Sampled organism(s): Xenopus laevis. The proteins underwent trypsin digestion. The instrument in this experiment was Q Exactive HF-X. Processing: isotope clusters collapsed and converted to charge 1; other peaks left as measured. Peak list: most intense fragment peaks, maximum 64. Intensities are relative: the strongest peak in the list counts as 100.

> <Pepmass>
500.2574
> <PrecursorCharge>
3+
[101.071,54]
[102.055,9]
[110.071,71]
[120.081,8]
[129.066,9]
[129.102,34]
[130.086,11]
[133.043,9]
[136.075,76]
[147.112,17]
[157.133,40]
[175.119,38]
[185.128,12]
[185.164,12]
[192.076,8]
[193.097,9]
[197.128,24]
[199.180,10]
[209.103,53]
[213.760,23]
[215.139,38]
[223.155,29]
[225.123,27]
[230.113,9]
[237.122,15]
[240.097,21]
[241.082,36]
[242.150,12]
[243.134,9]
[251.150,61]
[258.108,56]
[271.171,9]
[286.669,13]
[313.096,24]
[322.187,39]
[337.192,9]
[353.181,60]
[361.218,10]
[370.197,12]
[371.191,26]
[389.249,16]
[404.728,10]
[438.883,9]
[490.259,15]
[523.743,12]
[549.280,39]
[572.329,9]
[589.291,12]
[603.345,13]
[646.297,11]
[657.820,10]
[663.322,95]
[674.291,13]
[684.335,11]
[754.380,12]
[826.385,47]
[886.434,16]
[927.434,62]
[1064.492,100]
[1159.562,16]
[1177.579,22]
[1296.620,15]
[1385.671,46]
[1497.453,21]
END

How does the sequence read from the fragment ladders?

The precursor has m/z 500.2574 and charge 3+, which gives a neutral mass of 1497.750 Da.

From the C-terminus, the y series, with water plus one proton (19.018) as its origin:
y1 175.119: +156.101 = R
y3 389.249: +214.130 = tentatively L/I + T, order unknown
y4 549.280: +160.031 = C(+57.02)
y5 663.322: +114.042 = N
y6 826.385: +163.063 = Y
y7 927.434: +101.049 = T
y8 1064.492: +137.058 = H
y9 1177.579: +113.087 = L/I
y11 1385.671: +208.092 = tentatively A + H, order unknown
Subtract the last y ion from the whole peptide (MH+): 113.09 = L/I

Stepping through the b ions from the N-terminus, beginning from a proton (1.007):
b2 185.128: +184.121 = tentatively A + L/I, order unknown
b3 322.187: +137.059 = H
b5 572.329: +250.142 = tentatively H + L/I, order unknown

Joining the ladders at b 185.128 and y 1385.671: 71.03 = A

Putting the steps together: LAHLHTYNC[+57.0215][gap 214.130]R. This is not a full sequence. Each L may be isoleucine.

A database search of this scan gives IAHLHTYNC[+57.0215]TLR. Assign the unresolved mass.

214.130 = TL (calculated 214.132)
The peptide's calculated mass is 1497.751 Da.

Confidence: 99%
Ions assigned:
imm. H: 110.071
imm. C(cam): 133.043
imm. Y: 136.075
a(2)+: 157.133
y(1)+: 175.119
b(2)+: 185.128
int TL-H2O: 197.128
int AH: 209.103
int TL: 215.139
int HL-CO: 223.155
int HL: 251.150
b(5)++: 286.669
b(3)+: 322.187
b(6)++: 337.192
y(3)+: 389.249
y(10)+++: 438.883
y(8)-H2O++: 523.743
y(4)+: 549.280
b(5)+: 572.329
y(9)++: 589.291
y(5)-NH3+: 646.297
y(10)++: 657.820
y(5)+: 663.322
y(11)-H2O++: 684.335
y(6)+: 826.385
y(7)+: 927.434
y(8)+: 1064.492
y(9)-H2O+: 1159.562
y(9)+: 1177.579
y(10)-H2O+: 1296.620
y(11)+: 1385.671